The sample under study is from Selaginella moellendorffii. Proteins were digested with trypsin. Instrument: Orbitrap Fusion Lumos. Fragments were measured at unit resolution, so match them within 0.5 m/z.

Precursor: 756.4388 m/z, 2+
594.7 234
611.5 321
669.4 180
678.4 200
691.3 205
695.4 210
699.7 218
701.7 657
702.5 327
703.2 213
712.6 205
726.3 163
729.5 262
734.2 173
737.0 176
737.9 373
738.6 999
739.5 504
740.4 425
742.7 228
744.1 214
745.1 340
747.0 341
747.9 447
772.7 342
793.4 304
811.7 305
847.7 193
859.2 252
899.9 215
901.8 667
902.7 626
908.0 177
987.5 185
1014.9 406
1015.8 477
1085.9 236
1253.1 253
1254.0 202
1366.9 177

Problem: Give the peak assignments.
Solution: 701.7 is y7; 772.7 is y8 +A; 901.8 is y9 +E; 1014.9 is y10 +I; 1085.9 is y11 +A; 611.5 is b6; 811.7 is b8 +EA; 1253.1 is b13; 691.3 is y14-H2O(2+); 747.9 is parent-H2O(2+); 702.5 is y7 M+1; 1254.0 is b13 M+1

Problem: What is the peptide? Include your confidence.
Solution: LLEAAIEAGAEAIIK (almost certain)

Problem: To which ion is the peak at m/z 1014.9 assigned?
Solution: For m/z 1014.9, the assignment is y10: the last 10 residues (IEAGAEAIIK), charge 1+.